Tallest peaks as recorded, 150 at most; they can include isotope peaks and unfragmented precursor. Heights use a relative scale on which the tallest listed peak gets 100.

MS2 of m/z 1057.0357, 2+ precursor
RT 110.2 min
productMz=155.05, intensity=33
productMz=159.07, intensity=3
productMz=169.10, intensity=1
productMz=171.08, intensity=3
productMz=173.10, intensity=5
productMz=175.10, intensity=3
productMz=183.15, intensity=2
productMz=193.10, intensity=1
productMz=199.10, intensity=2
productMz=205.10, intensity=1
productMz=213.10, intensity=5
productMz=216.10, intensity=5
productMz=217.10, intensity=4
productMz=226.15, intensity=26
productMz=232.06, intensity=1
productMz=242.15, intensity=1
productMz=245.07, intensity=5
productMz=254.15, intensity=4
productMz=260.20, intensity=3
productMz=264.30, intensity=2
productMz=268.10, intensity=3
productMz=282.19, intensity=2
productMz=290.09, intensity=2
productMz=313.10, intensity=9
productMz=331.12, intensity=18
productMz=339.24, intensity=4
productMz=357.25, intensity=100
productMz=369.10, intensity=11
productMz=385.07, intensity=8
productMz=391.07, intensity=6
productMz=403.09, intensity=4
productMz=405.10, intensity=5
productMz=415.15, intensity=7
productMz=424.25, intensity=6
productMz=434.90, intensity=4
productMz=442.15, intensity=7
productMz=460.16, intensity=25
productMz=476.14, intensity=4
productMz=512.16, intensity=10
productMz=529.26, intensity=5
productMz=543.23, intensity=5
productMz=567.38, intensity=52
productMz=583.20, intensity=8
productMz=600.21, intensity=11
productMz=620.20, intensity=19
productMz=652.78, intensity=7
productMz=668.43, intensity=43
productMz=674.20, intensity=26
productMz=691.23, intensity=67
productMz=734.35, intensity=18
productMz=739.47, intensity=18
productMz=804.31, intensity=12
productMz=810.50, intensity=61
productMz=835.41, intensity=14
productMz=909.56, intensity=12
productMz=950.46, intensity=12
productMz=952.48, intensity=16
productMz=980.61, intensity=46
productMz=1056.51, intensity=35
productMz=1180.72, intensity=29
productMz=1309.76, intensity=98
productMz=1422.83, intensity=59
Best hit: [Carbamidomethyl]-GTDEC[Carbamidomethyl]AIESIAVAATPIPKL (0.65); anything else (0.35)
Neutral mass: 2112.057 Da
Annotated peaks: 260.20 (y2+) | 357.25 (y3+) | 567.38 (y5+) | 668.43 (y6+) | 739.47 (y7+) | 810.50 (y8+) | 909.56 (y9+) | 980.61 (y10+) | 1180.72 (y12+) | 1309.76 (y13+) | 1422.83 (y14+) | 331.12 (b3+) | 460.16 (b4+) | 620.20 (b5+) | 691.23 (b6+) | 804.31 (b7+) | 442.15 (b4-H2O+) | 242.15 (int(AVA)) | 245.07 (int(DE)) | 476.14 (int(DEC[Carbamidomethyl]A))

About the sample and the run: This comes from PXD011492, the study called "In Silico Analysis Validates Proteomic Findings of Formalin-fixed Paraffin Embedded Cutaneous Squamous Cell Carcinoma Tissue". The origin of the sample is Homo sapiens. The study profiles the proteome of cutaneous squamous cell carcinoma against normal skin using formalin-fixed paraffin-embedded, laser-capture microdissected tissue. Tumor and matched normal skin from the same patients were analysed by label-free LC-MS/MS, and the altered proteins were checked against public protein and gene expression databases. enzyme=trypsin. Mass spectrometer: LTQ Orbitrap.